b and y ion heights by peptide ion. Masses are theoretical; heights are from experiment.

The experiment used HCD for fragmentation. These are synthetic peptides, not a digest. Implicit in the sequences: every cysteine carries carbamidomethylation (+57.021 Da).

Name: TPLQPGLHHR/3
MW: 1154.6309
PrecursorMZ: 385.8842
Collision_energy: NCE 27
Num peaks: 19
156.59 1 y2++
175.12 16 y1+
199.11 12 b2+
225.12 19 y3++
281.66 1 y4++
310.17 4 y5++
312.18 17 y2+
358.70 100 y6++
422.73 10 y7++
422.74 10 b8++
440.25 7 b4+
449.24 16 y3+
479.27 32 y8++
527.80 32 y9++
562.32 3 y4+
619.34 7 y5+
716.40 68 y6+
844.45 4 y7+
844.47 4 b8+

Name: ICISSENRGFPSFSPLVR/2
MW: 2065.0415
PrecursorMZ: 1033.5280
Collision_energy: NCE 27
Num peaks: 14
175.12 100 y1+
274.12 22 b2+
484.32 30 y4+
571.36 14 y5+
688.88 88 y12++
791.87 15 b14++
896.97 19 y16++
902.51 47 y8+
960.46 25 b8+
1106.60 33 y10+
1164.55 55 b10+
1495.70 12 b13+
1582.73 41 b14+
1891.94 67 b17+

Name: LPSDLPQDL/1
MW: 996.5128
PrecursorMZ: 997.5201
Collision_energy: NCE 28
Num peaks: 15
132.10 1 y1+
211.14 3 b2+
247.13 1 y2+
298.18 1 b3+
375.19 3 y3+
413.20 33 b4+
472.24 100 y4+
526.29 38 b5+
585.32 9 y5+
623.34 3 b6+
700.35 1 y6+
751.40 6 b7+
787.38 1 y7+
866.43 14 b8+
884.44 12 y8+